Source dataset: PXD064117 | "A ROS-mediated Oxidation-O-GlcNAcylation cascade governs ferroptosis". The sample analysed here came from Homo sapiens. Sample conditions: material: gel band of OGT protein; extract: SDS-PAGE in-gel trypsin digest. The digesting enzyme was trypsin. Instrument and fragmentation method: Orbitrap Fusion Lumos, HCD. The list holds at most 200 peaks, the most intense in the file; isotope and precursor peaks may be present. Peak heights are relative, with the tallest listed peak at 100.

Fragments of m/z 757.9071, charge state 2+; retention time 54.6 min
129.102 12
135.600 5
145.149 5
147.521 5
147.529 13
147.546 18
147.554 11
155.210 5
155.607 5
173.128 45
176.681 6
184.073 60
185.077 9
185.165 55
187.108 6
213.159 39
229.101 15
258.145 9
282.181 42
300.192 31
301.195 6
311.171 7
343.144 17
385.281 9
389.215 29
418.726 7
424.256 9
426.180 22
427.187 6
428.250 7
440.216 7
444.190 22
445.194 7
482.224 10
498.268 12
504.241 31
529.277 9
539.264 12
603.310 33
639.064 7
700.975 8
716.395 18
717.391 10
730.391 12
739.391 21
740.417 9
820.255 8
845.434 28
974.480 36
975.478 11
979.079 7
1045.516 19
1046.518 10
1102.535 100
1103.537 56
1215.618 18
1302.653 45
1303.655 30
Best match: LVSIGAEEIVDGNAK, probability 0.99
Bond coverage: 10 of 14
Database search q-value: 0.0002
Protein: Alpha-actinin-4 (ACTN4, O43707)
Taxon: Homo sapiens
Labelled peaks: 129.102 is y1-H2O; 185.165 is a2; 187.108 is internal VS; 213.159 is b2; 258.145 is internal SIG; 282.181 is b3-H2O; 300.192 is b3; 301.195 is b3 13C; 389.215 is y4; 504.241 is y5; 603.310 is y6; 716.395 is y7; 845.434 is y8; 974.480 is y9; 975.478 is y9 13C; 1045.516 is y10; 1046.518 is y10 13C; 1102.535 is y11; 1103.537 is y11 13C; 1215.618 is y12; 1302.653 is y13; 1303.655 is y13 13C